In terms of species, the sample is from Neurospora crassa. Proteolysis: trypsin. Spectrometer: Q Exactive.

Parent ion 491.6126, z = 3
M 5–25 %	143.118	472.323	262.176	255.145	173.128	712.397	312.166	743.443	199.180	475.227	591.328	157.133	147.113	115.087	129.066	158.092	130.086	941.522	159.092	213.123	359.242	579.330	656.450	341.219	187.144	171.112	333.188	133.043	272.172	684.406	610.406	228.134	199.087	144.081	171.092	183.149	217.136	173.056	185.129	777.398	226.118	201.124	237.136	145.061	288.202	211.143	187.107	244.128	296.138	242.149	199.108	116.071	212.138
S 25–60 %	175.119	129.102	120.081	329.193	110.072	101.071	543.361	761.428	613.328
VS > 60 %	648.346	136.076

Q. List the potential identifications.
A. {"DKQIGAVLGVYGPR": "very high, 98%"}

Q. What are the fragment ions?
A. 648.346 is y6; 136.076 is immonium Y; 175.119 is y1; 329.193 is y3; 101.071 is immonium Q; 761.428 is y7; 613.328 is b6; 255.145 is y2-NH3; 712.397 is b7; 312.166 is y3-NH3; 475.227 is y4-NH3; 591.328 is y5; 158.092 is y1-NH3; 341.219 is internal IGAV; 272.172 is y2; 684.406 is a7; 228.134 is internal GAV; 226.118 is b2-H2O; 244.128 is b2; 242.149 is internal IGA

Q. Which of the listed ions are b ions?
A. b2, b6 and b7.

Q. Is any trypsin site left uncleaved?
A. missed=1; after K2.